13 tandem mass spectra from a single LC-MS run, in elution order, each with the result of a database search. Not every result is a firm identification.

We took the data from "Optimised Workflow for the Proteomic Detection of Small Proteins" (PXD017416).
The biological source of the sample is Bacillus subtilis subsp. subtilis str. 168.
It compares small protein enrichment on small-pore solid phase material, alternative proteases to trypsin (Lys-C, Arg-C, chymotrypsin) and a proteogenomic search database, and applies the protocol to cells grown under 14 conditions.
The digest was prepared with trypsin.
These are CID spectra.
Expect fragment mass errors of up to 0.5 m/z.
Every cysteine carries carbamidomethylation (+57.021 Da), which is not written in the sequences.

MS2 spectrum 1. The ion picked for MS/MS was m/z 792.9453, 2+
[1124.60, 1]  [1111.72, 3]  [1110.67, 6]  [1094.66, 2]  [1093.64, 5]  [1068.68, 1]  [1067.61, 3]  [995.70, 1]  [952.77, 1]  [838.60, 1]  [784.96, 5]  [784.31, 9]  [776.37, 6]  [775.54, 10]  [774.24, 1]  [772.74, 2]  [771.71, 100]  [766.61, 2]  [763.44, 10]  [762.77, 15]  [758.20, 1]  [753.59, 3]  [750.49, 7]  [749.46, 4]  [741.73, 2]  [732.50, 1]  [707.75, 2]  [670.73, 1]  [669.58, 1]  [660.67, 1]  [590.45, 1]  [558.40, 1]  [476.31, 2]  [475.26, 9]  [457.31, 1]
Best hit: NGIVNVRAK[+43.0058]DLGTGK
Estimated confidence: very weak
Close rivals: [+43.0058]-NGIVNVRAKDLGTGK (very weak)
The fragments leave the site open.
Assignments under the best match:
* 784.31 = prec-H2O^2
* 475.26 = y5
* 1110.67 = b10
* 1093.64 = b10-NH3
* 1111.72 = b10 isotope
* 753.59 = b7
* 1094.66 = b10-NH3 isotope
* 476.31 = y5 isotope

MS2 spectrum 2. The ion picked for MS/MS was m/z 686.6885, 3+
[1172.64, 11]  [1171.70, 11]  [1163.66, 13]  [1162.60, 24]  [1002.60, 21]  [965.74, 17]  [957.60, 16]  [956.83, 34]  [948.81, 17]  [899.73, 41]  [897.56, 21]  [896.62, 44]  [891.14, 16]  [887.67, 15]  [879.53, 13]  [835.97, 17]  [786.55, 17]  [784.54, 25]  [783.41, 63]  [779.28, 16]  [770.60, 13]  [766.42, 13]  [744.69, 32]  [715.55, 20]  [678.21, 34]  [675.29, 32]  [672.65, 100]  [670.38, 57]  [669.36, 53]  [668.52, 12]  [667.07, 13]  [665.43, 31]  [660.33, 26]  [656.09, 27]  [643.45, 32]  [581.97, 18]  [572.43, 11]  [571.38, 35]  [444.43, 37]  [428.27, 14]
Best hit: [+43.0058]-ARNADVLICDTAGRLQNK
Estimated confidence: moderate
Close rivals: nothing close
Assignments:
* 672.65 = b12^2
* 783.41 = b7
* 670.38 = b6
* 896.62 = b8
* 899.73 = b16^2
* 444.43 = y8^2
* 571.38 = b5
* 956.83 = b17^2
* 744.69 = y13^2
* 784.54 = b7 isotope
* 1162.60 = y10
* 1002.60 = y9
* 897.56 = b8 isotope
* 715.55 = y6
* 581.97 = y10^2
* 786.55 = y7
* 779.28 = b14^2
* 887.67 = y8
* 428.27 = a4
* 1163.66 = y10 isotope
* 879.53 = b8-NH3
* 766.42 = b7-NH3
* 1171.70 = b10
* 572.43 = b5 isotope

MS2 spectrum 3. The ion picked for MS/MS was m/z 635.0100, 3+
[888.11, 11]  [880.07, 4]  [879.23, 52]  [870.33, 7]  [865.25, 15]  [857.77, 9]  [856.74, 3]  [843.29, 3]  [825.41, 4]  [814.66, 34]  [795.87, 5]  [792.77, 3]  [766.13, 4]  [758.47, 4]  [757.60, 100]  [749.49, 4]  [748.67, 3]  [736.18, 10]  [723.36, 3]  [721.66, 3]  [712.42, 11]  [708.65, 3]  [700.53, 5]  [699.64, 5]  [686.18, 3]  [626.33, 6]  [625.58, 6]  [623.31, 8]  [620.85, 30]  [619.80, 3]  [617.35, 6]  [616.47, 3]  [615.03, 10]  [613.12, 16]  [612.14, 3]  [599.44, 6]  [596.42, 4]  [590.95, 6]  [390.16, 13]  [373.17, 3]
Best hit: [+43.0058]-LRAQSILQARAFDNEK
Estimated confidence: moderate
Close rivals: nothing close
Assignments:
* 757.60 = b13^2
* 879.23 = y7 or b15^2
* 814.66 = b14^2
* 865.25 = y15-H2O^2 or y15-NH3^2
* 390.16 = y3
* 712.42 = b6
* 626.33 = b11^2
* 590.95 = b10^2
* 599.44 = b5
* 795.87 = y14^2
* 825.41 = b7
* 596.42 = y10^2
* 373.17 = y3-NH3
* 723.36 = y6

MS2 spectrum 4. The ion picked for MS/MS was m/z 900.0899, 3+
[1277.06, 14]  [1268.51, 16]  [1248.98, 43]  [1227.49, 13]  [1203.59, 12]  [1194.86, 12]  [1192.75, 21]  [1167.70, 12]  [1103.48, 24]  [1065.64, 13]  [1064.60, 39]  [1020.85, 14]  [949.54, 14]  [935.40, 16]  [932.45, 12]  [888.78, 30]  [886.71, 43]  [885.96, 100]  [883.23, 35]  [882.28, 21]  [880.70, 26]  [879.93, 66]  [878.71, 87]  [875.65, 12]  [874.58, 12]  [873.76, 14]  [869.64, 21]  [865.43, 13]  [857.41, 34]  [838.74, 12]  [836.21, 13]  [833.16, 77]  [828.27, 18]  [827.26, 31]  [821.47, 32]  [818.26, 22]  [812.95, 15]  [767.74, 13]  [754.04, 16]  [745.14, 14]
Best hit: not identified

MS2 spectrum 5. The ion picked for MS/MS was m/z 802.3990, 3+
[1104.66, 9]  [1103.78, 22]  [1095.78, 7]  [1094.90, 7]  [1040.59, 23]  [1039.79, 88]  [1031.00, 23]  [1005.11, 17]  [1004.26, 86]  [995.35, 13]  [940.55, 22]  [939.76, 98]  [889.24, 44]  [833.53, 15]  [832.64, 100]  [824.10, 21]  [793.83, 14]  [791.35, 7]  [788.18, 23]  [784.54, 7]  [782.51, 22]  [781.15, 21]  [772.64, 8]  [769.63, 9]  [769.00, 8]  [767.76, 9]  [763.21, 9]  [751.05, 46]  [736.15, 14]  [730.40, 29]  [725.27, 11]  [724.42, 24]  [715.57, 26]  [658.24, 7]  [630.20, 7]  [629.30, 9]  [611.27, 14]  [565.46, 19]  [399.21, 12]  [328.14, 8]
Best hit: [+43.0058]-GVQAETIYANGEPAHEILNHAK
Estimated confidence: moderate
Close rivals: nothing close
Assignments:
* 832.64 = y15^2
* 939.76 = y17^2
* 1039.79 = y19^2
* 1004.26 = y18^2
* 751.05 = y14^2
* 889.24 = y16^2
* 715.57 = y13^2
* 782.51 = b15-H2O^2
* 1103.78 = y20^2
* 736.15 = y20^3
* 611.27 = b6-H2O
* 399.21 = b4
* 629.30 = b6
* 328.14 = b3
* 791.35 = b15^2
* 658.24 = y12^2

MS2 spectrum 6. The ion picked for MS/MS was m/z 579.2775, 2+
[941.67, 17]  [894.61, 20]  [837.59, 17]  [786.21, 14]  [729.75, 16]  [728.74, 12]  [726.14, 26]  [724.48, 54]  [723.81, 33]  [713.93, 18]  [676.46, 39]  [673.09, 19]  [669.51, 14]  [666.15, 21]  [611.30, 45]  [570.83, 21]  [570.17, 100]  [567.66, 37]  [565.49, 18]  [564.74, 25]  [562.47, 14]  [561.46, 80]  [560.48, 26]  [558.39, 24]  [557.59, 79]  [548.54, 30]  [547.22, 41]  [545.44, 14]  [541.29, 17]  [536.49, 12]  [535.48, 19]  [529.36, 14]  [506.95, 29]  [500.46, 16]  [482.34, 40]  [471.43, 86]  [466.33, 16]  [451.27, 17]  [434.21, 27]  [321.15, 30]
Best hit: [+43.0058]-GYGLIEGYDK
Estimated confidence: strong
Close rivals: nothing close
PTMs: carbamylation on the N-terminus | Protein match: Cell shape-determining protein MreC (mreC, Q01466) | Position in protein: 194-203
Assignments:
* 570.17 = prec-H2O^2
* 724.48 = y6
* 611.30 = y5
* 547.22 = b5
* 482.34 = y4
* 676.46 = b6
* 321.15 = b3
* 434.21 = b4
* 894.61 = y8
* 837.59 = y7
* 529.36 = b5-H2O or y9^2

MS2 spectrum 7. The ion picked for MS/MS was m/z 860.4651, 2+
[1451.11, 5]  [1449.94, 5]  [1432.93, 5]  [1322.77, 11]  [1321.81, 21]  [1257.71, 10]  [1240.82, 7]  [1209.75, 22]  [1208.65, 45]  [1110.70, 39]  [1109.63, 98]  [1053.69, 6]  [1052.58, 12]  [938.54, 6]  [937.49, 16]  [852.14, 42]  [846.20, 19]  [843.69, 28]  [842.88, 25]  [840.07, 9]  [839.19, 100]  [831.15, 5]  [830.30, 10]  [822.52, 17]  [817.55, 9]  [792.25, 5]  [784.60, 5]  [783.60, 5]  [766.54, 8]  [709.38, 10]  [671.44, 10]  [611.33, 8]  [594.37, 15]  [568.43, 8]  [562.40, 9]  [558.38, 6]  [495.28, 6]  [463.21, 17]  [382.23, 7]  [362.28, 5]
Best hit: [+43.0058]-KVQLVGDDLFVTNTK
Estimated confidence: moderate
Close rivals: K[+43.0058]VQLVGDDLFVTNTK (very weak)
The fragments leave the site open.
Protein match: Enolase (eno, P37869) | Position in protein: 308-322
Assignments under the best match:
* 1109.63 = y10
* 1208.65 = y11
* 1110.70 = y10 isotope
* 1209.75 = y11 isotope
* 1321.81 = y12
* 463.21 = y4
* 822.52 = y7
* 937.49 = y8
* 594.37 = b5-NH3
* 1052.58 = y9
* 1322.77 = y12 isotope
* 1257.71 = b11
* 709.38 = y6
* 562.40 = y5
* 611.33 = b5
* 1240.82 = b11-NH3
* 382.23 = b3-NH3
* 495.28 = b4-NH3
* 938.54 = y8 isotope
* 1053.69 = y9 isotope
* 783.60 = b7
* 1449.94 = y13
* 362.28 = y3
* 1451.11 = y13 isotope

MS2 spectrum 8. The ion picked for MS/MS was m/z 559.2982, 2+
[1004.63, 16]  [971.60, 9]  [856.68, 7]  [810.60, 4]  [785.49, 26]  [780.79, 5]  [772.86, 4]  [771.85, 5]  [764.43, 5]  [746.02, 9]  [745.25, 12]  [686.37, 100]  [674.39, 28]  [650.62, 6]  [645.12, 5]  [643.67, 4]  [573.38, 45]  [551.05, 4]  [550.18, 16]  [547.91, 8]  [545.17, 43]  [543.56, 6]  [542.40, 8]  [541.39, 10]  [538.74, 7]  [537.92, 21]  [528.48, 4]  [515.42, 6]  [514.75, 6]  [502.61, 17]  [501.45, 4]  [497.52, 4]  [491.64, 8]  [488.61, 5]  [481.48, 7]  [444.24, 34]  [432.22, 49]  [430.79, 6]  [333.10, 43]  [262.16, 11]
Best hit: [+43.0058]-AFAVIEPAEK
Estimated confidence: strong
Close rivals: nothing close
PTMs: carbamylation on the N-terminus | Protein match: Surfactin synthase subunit 1 (srfAA, P27206) | Position in protein: 1049-1058
Assignments:
* 686.37 = y6
* 432.22 = b4
* 573.38 = y5
* 545.17 = b5
* 333.10 = b3
* 444.24 = y4
* 674.39 = b6
* 785.49 = y7
* 502.61 = y9^2
* 550.18 = prec-H2O^2
* 262.16 = b2
* 971.60 = b9

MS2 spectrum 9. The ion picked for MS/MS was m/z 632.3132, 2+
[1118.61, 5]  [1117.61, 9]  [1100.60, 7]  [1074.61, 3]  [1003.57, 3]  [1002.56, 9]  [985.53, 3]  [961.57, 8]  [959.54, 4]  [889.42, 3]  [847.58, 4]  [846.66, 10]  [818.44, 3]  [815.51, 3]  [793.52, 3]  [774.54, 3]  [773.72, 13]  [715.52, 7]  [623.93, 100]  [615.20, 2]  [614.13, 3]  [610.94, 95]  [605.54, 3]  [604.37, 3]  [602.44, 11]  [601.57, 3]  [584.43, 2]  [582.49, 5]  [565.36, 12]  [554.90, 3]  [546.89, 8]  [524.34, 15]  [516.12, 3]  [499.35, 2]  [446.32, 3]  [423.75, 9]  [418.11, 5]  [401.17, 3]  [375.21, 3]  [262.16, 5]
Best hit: [+43.0058]-GAMDMIRALDK
Estimated confidence: strong
Close rivals: nothing close
PTMs: carbamylation on the N-terminus | Protein match: Protein IolH (iolH, P42418) | Position in protein: 157-167
Assignments:
* 602.44 = y5
* 846.66 = y7
* 1117.61 = b10
* 423.75 = y7^2
* 1002.56 = b9
* 961.57 = y8
* 546.89 = y9^2
* 715.52 = y6
* 1100.60 = b10-NH3
* 262.16 = y2
* 1118.61 = b10 isotope
* 418.11 = b4
* 582.49 = y10^2
* 847.58 = y7 isotope
* 818.44 = b7
* 1003.57 = b9 isotope
* 985.53 = b9-NH3
* 446.32 = y4
* 375.21 = y3
* 1074.61 = y9-H2O
* 889.42 = b8
* 584.43 = y5-H2O

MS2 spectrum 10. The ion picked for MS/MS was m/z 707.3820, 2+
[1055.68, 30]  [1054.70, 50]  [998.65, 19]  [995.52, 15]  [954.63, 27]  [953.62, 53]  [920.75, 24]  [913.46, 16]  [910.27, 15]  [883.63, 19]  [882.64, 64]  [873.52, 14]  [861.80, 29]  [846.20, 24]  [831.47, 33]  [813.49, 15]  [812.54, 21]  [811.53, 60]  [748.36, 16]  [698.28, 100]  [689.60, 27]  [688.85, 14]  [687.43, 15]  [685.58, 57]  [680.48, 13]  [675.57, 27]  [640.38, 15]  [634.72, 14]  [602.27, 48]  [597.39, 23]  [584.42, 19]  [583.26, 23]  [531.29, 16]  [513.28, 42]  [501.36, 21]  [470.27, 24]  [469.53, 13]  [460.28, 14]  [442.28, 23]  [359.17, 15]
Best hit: [+43.0058]-ALELIGSGEPISGK
Estimated confidence: very weak
Close rivals: nothing close
Assignments:
* 698.28 = prec-H2O^2
* 831.47 = y9
* 470.27 = b4
* 583.26 = b5
* 442.28 = a4
* 501.36 = y5
* 913.46 = b9
* 687.43 = y7
* 640.38 = b6

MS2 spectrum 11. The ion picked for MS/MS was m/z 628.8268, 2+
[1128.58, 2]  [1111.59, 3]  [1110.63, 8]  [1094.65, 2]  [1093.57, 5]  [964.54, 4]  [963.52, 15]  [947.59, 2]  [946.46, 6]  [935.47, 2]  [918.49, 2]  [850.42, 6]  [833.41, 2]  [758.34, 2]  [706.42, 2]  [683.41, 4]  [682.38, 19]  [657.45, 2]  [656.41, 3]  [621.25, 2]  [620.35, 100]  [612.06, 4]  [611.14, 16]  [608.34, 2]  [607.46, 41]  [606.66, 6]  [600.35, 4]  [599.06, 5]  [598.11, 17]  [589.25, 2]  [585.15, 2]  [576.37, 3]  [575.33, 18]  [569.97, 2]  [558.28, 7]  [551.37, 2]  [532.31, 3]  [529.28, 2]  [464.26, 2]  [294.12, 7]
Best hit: [+43.0058]-RLFDMSGLFK
Estimated confidence: strong
Close rivals: nothing close
PTMs: carbamylation on the N-terminus | Protein match: Anti-sigma F factor antagonist (spoIIAA, P10727) | Position in protein: 89-98
Assignments:
* 682.38 = y6
* 575.33 = b4
* 963.52 = b8
* 1110.63 = b9
* 558.28 = b4-NH3
* 294.12 = y2
* 946.46 = b8-NH3
* 850.42 = b7
* 1093.57 = b9-NH3
* 683.41 = y6 isotope
* 964.54 = b8 isotope
* 1111.59 = b9 isotope
* 576.37 = b4 isotope
* 529.28 = y9^2
* 464.26 = y4
* 706.42 = b5
* 833.41 = b7-NH3
* 1094.65 = b9-NH3 isotope
* 947.59 = b8-NH3 isotope

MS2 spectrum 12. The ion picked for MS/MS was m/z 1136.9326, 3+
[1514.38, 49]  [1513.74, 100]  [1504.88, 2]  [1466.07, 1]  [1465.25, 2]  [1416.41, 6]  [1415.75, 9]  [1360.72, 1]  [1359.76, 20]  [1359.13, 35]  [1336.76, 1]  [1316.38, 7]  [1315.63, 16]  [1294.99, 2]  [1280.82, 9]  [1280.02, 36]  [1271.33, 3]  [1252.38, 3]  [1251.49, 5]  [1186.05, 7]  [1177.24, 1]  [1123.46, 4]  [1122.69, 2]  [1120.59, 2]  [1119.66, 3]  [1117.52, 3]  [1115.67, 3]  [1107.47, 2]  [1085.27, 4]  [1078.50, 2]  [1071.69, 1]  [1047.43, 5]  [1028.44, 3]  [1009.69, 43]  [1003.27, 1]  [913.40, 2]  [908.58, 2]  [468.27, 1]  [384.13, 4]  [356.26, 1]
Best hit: [+43.0058]-LNIPVISAGMDTVTESAMAIAMARQGGLGIIHK
Estimated confidence: very weak
Close rivals: nothing close
Assignments:
* 1513.74 = y30^2
* 1280.02 = y25^2
* 1359.13 = y27^2
* 1315.63 = y26^2
* 1186.05 = y23^2
* 1251.49 = y24^2
* 384.13 = b3
* 1085.27 = y32^3
* 1028.44 = y20^2

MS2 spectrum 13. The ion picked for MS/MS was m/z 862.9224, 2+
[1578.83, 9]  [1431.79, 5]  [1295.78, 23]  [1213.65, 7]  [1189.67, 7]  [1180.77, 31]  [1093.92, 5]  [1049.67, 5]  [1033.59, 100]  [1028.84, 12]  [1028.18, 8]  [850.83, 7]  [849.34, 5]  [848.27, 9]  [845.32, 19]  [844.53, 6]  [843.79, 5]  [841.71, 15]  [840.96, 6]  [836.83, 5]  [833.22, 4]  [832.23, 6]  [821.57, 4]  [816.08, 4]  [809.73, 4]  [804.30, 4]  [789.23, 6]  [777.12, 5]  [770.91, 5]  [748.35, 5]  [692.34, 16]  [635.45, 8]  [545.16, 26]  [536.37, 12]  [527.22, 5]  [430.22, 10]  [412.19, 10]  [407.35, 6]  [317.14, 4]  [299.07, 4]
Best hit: [+43.0058]-GESLDFPDSVVELFK
Estimated confidence: strong
Close rivals: nothing close
PTMs: carbamylation on the N-terminus | Protein match: Pyruvate carboxylase (pyc, Q9KWU4) | Position in protein: 903-917
Assignments:
* 1033.59 = y9
* 1180.77 = y10
* 545.16 = b5
* 1295.78 = y11
* 692.34 = b6
* 536.37 = y4
* 412.19 = b4-H2O
* 430.22 = b4
* 1578.83 = b14
* 635.45 = y5
* 1189.67 = b11
* 407.35 = y3
* 527.22 = b5-H2O
* 1431.79 = b13
* 299.07 = b3-H2O
* 821.57 = y7
* 317.14 = b3